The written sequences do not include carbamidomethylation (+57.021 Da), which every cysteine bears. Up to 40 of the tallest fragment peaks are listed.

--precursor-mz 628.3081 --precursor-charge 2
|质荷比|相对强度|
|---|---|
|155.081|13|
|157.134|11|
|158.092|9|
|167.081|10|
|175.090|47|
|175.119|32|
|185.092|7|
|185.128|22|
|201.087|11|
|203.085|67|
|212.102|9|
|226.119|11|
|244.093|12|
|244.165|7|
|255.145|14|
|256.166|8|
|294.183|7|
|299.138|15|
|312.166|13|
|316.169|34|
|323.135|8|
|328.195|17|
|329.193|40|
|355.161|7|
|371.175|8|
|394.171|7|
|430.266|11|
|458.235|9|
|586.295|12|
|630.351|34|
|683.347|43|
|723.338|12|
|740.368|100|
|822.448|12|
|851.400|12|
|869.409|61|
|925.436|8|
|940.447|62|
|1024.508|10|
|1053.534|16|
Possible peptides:
#1 MALAEGPGAEGPR (prob. 99%)
Chemical formula: C52H86N16O18S | Calculated mass: 1254.6027 Da | Mass error: -0.8 ppm | Explained intensity: 80% | Cleavages seen: 9 of 12 | Protein: Transcription intermediary factor 1-beta (TRIM28, Q13263) | Measured neutral mass: 1254.602 Da | Residues the ladder does not order: M1-A2, G8-A9, G11-P12
Peak identities: 155.081: GP internal, 157.134: AL-CO internal, 158.092: y1-NH3+, 175.090: a2+, 175.119: y1+, 185.128: AL internal, 201.087: AE internal, 203.085: b2+, 212.102: GPG internal, 226.119: PGA internal, 255.145: y2-NH3+, 256.166: ALA internal, 312.166: y3-NH3+, 316.169: b3+, 329.193: y3+, 355.161: AEGP internal, 458.235: y4+, 586.295: y6+, 683.347: y7+, 723.338: y8-NH3+, 740.368: y8+, 851.400: y9-H2O+, 869.409: y9+, 940.447: y10+, 1053.534: y11+

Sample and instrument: The sample analysed here came from Homo sapiens. Sample conditions: strain: HEK-293; material: cells; method: Q Exactive shotgun LC-MS/MS. Ions fragmented via HCD.